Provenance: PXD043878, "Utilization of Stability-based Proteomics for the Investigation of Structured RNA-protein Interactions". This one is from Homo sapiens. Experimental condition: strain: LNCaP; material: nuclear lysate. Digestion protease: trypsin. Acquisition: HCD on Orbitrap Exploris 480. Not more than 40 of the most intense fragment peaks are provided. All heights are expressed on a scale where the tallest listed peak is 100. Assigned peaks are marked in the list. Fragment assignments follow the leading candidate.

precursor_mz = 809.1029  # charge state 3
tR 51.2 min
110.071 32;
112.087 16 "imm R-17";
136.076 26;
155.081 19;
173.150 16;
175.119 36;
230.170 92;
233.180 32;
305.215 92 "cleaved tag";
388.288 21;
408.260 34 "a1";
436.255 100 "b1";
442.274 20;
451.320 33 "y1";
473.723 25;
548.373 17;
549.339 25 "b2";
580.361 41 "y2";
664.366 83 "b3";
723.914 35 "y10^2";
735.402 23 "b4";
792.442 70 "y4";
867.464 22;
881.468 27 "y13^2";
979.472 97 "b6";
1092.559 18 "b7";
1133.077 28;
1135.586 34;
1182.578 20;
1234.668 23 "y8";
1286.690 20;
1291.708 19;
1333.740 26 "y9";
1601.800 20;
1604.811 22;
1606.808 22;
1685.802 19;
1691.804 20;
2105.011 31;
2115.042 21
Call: (+304.21)-MLDAEDIVNTARPDEK(+304.21) (prob. 99%)
Formula: C91[13C]14H175N23[15N]4O35S; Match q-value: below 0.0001; Taxon: Homo sapiens; Precursor neutral mass: 2424.287 Da; Stretches of unproven order: E5-D6, N9-R12, P13-D14